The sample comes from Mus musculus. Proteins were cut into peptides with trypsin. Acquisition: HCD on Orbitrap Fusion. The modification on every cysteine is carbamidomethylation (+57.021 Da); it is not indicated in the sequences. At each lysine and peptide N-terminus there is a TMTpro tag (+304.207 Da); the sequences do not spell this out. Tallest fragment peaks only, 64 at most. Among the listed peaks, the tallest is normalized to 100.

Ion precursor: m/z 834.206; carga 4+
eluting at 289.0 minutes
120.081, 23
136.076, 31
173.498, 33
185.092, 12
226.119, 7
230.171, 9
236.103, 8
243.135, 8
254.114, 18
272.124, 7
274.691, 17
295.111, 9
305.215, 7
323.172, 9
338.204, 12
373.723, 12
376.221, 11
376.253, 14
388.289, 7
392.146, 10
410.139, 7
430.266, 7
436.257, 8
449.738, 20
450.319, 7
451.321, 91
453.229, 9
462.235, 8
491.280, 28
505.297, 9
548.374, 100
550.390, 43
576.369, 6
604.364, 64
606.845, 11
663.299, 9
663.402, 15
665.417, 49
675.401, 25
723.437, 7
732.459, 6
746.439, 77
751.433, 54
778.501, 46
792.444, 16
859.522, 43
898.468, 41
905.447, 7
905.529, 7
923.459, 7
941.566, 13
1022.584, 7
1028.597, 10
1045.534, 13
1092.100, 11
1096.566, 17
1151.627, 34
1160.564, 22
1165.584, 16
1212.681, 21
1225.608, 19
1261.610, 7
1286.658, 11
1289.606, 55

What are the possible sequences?
1. AEVAAIYEPPQIGTQNSLELLEDPK [0.99]

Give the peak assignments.
136.076: imm. Y; 226.119: int. PQ; 243.135: int. LE; 274.691: y(2)++; 305.215: whole tag; 323.172: int. PPQ; 376.253: b(1); 436.257: int. PPQI; 451.321: y(1); 505.297: b(2); 548.374: y(2); 576.369: a(3); 604.364: b(3); 663.402: y(3); 675.401: b(4); 746.439: b(5); 792.444: y(4); 859.522: b(6); 905.529: y(5); 1022.584: b(7); 1092.100: y(17)++; 1151.627: b(8)
Probably mixed in: ADIFM[Oxidation]FDEPSSYLDVK/3 at m/z 834.43, with 491.280: b(2); 550.390: y(2); 665.417: y(3); 751.433: b(4); 778.501: y(4); 898.468: b(5); 941.566: y(5); 1028.597: y(6); 1045.534: b(6); 1160.564: b(7); 1212.681: y(8); 1289.606: b(8)